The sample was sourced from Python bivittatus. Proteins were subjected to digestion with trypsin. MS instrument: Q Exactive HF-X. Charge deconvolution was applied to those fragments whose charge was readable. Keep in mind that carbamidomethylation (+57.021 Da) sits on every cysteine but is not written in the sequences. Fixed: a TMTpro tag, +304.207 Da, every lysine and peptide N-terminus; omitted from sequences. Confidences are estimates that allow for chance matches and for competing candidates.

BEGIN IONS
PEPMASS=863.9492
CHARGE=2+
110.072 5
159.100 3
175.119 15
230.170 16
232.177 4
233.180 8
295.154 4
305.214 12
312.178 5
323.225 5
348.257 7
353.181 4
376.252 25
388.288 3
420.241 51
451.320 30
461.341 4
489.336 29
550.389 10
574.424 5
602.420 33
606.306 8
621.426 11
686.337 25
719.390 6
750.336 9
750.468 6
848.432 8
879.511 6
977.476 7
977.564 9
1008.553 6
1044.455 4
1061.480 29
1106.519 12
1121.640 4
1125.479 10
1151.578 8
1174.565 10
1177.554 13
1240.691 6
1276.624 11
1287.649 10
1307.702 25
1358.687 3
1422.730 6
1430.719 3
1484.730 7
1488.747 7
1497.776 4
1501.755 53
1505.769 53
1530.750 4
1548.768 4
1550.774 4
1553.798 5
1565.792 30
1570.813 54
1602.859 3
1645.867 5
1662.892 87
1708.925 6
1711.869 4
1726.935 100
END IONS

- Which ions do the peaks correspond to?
  175.119 -> y1 +R, 312.178 -> y2 +H, 750.336 -> y5 +QYM[Oxidation], 1125.479 -> y8 +PYD, 376.252 -> b1 +A, 489.336 -> b2 +L, 602.420 -> b3 +L, 977.564 -> b6 +PYD, 295.154 -> y2-NH3, 686.337 -> y5-CH4SO, 1061.480 -> y8-CH4SO, 1174.565 -> y9-CH4SO, 1287.649 -> y10-CH4SO, 348.257 -> a1, 461.341 -> a2, 574.424 -> a3, 110.072 -> imm(H), 305.214 -> intact tag

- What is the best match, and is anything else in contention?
  #1 ALLPYDQYM[Oxidation]HR - confident, 99%